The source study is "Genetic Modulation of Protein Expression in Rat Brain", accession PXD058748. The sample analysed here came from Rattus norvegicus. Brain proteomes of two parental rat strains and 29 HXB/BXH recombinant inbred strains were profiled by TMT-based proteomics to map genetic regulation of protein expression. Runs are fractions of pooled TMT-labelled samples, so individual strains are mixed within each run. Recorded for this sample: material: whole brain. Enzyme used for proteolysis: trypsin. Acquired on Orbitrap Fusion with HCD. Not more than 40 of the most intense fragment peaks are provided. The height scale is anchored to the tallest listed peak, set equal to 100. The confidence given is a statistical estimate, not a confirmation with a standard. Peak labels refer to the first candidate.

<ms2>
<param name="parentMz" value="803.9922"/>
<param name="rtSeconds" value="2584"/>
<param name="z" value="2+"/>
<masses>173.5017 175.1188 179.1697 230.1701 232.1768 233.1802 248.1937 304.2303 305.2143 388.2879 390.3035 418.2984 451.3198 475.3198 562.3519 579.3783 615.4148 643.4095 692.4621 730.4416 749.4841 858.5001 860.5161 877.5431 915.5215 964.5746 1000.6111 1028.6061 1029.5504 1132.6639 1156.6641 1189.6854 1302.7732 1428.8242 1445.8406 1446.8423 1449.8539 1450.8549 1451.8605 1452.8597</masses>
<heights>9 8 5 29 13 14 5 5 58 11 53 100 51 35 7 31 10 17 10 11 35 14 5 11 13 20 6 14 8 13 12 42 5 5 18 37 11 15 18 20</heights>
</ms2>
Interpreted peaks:
ion	m/z
y1	451.3198
y2	579.3783
y3	692.4621
y4	749.4841
y5	877.5431
y6	964.5746
y8	1132.6639
y9	1189.6854
b1	418.2984
b2	475.3198
b4	643.4095
b5	730.4416
b6	858.5001
b7	915.5215
b8	1028.6061
b9	1156.6641
y2-17	562.3519
y5-17	860.5161
a1	390.3035
a4	615.4148
a8	1000.6111
tag ion	305.2143
Best match: [TMTpro]-IGPASQGLQK[TMTpro]
Match probability: 0.99
Close rivals: -
Mods: a TMTpro tag on the N-terminus and a TMTpro tag on K10
Elemental formula: C59[13C]14H125N15[15N]4O20
Calculated monoisotopic mass: 1605.9699 Da
Intensity explained: 71%
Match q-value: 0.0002
From protein: Carbonic anhydrase 2 (Ca2, P27139)
Position in protein: 149-158
Taxon: Rattus norvegicus
Observed mass: 1605.970 Da